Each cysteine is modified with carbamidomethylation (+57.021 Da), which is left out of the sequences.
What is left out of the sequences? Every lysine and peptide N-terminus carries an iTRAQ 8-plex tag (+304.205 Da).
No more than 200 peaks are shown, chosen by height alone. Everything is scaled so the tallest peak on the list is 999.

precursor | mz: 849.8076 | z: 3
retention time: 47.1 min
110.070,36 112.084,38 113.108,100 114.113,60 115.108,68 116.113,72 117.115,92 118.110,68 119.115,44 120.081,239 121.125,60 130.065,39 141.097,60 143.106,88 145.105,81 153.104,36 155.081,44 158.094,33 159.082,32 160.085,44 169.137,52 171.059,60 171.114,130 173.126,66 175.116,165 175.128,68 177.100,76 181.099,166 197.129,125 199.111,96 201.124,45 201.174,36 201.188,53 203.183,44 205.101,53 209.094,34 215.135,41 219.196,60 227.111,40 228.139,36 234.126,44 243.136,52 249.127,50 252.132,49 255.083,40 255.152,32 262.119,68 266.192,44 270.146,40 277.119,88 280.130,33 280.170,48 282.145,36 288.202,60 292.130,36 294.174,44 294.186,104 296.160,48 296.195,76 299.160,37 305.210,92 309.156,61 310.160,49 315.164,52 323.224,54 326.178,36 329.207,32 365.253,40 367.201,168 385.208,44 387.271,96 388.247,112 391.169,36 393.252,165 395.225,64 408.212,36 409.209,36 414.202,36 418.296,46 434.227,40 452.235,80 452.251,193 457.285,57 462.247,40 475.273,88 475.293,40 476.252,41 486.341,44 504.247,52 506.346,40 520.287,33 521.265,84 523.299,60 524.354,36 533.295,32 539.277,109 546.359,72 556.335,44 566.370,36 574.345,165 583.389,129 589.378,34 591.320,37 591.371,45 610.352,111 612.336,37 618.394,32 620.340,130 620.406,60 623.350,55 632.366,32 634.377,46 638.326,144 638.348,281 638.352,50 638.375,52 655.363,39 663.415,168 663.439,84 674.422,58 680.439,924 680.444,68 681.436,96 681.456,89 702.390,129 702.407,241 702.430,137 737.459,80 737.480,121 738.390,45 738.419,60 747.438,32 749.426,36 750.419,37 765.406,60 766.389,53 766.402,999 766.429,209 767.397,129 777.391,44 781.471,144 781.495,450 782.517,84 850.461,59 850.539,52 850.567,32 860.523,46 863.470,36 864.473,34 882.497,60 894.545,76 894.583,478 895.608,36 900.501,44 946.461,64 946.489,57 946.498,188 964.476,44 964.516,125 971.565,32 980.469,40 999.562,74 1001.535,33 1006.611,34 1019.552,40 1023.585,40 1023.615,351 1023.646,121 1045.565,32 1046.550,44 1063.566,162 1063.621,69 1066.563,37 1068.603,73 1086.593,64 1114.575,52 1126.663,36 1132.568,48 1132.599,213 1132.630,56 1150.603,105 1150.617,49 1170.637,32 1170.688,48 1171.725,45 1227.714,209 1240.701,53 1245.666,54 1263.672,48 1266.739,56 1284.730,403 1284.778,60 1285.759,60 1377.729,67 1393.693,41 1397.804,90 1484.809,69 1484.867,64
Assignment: M(ox)SVQPTVSLGGFEITPPVVLR
How sure: 0.99
Runners-up: none
Mods: oxidation on M1; Formula: C108[13C]7H191N28[15N]O33S; Precursor error: -3.0 ppm; Species: Mus musculus; Residues whose order the peaks leave open: none
Fragment assignments:
| m/z | ion |
|---|---|
| 766.402 | b4+ |
| 894.583 | y8+ |
| 781.495 | y7+ |
| 1284.730 | y12+ |
| 1023.615 | y9+ |
| 638.348 | b3+ |
| 702.407 | b4-CH4SO+ |
| 1132.599 | b8-H2O+ |
| 1227.714 | y11+ |
| 452.251 | b1+ |
| 946.498 | b6-H2O+ |
| 663.415 | y6-NH3+ |
| 175.116 | y1+ |
| 574.345 | b3-CH4SO+ |
| 393.252 | internal-PPVV |
| 1063.566 | b7+ |
| 620.340 | b3-H2O+ |
| 171.114 | internal-LG |
| 583.389 | y5+ |
| 197.129 | internal-PV |
| 964.516 | b6+ |
| 610.352 | a3+ |
| 539.277 | b2+ |
| 1150.603 | b8+ |
| 113.108 | reporter ion |
| 387.271 | y3+ |
| 117.115 | reporter ion |
| 305.210 | intact tag |
| 1397.804 | y13+ |
| 277.119 | internal-FE |
| 521.265 | b2-H2O+ |
| 296.195 | internal-PVV |
| 116.113 | reporter ion |
| 680.444 | y6+ |
| 115.108 | reporter ion |
| 118.110 | reporter ion |
| 262.119 | internal-GGF |
| 1377.729 | b11+ |
| 173.126 | internal-TV-CO |
| 395.225 | internal-TPPV |
| 1484.867 | y14+ |
| 288.202 | y2+ |
| 114.113 | reporter ion |
| 882.497 | y17-H2O++ |
| 1266.739 | y12-H2O+ |
| 1245.666 | b9-H2O+ |
| 243.136 | internal-EI |
| 315.164 | internal-SVQ |
| 296.160 | internal-TPP |
| 1170.688 | y10+ |
| 1263.672 | b9+ |
| 201.124 | internal-TV |
| 119.115 | reporter ion |
| 385.208 | internal-PTVS |
| 486.341 | y4+ |
| 900.501 | b6-CH4SO+ |
| 1046.550 | b7-NH3+ |
| 566.370 | y5-NH3+ |
| 863.470 | b5+ |
| 864.473 | b5+ M+1 |
| 158.094 | y1-NH3+ |
| 1045.565 | b7-H2O+ |

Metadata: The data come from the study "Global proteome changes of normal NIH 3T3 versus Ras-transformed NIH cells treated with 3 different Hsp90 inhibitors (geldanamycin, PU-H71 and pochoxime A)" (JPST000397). The sample under study is from Mus musculus. The sample: material: cultured fibroblast cells; time: 24 h treatment; medium: DMEM with 10% fetal bovine serum; mixed in run: normal NIH-3T3 and Ras-transformed NIH-3T3 cells treated with vehicle (DMSO), geldanamycin, PU-H71 or pochoxime A. Proteins were cut into peptides with trypsin. Data acquired on TripleTOF 5600.